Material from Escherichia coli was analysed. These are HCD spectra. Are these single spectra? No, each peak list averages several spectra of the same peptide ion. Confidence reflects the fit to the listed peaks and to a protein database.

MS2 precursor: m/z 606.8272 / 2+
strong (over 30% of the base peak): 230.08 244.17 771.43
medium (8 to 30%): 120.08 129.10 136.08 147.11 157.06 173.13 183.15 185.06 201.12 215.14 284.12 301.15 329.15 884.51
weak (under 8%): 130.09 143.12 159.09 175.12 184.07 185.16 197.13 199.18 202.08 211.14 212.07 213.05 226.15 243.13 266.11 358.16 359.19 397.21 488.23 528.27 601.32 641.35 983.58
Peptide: N[Deamidated]NVIGLLEDPK
Confidence: 55%
Other candidates: NN[Deamidated]VIGLLEDPK, 45%
Positional isomers that this scan does not fully resolve.
Protein match: Tryptophan--tRNA ligase (trpS, P00954) | Residues: 204-214
Assignments under the best match: y1-H2O (129.10), y1-NH3 (130.09), y1 (147.11), a2 (202.08), b2-H2O (212.07), b2-NH3 (213.05), int(LE-CO) (215.14), y2-H2O (226.15), b2 (230.08), int(LE) (243.13), y2 (244.17), a3 (301.15), b3 (329.15), int(LED) (358.16), y3 (359.19), y4 (488.23), y5 (601.32), y7 (771.43), y8 (884.51), y9 (983.58)